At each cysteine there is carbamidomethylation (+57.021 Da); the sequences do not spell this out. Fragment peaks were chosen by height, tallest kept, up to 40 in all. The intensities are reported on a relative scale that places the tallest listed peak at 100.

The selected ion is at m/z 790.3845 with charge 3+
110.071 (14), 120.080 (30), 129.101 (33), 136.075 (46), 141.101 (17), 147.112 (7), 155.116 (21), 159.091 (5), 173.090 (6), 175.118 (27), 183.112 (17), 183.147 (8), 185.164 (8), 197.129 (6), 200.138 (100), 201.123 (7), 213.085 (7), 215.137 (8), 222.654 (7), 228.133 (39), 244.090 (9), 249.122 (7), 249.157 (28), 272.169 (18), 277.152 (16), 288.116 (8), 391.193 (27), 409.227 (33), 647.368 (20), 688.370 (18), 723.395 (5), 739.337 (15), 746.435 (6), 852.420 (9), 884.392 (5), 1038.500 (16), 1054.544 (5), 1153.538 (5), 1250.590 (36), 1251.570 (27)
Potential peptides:
#1 NIYLVTADQTPDWLNTDHPR (confidence 99%)
Modified residues: none; From protein: Exopolysaccharide phosphotransferase SCO2594 (SCO2594, Q9L1I2); Neutral mass: 2368.132 Da; Residues whose order the peaks leave open: N1-I2, L4-T10, N15-D17
Assigned peaks:
110.071 14 H immonium
120.080 30 ?
129.101 33 ?
136.075 46 Y immonium
141.101 17 ?
147.112 7 ?
155.116 21 ?
159.091 5 W immonium
173.090 6 int TA
175.118 27 y1
183.112 17 int VT-H2O
183.147 8 ?
185.164 8 ?
197.129 6 ?
200.138 100 a2
201.123 7 int VT
213.085 7 int PD
215.137 8 ?
222.654 7 ?
228.133 39 b2
244.090 9 int DQ
249.122 7 ?
249.157 28 int IY-CO
272.169 18 y2
277.152 16 int IY
288.116 8 int TAD
391.193 27 b3
409.227 33 y3
647.368 20 ?
688.370 18 ?
723.395 5 ?
739.337 15 y6
746.435 6 ?
852.420 9 y7
884.392 5 ?
1038.500 16 y8
1054.544 5 ?
1153.538 5 y9
1250.590 36 y10
1251.570 27 ?

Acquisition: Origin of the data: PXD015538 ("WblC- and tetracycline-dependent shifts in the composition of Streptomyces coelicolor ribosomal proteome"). The material is from Streptomyces coelicolor A3(2). Sample details: strain: A3(2); material: 70S ribosome fraction; genotype: wblC deletion mutant; treatment: tetracycline; dose: 0.25 µg/ml; time: 2 h. Enzyme used for proteolysis: trypsin. Instrument: Q Exactive (fragmentation by HCD).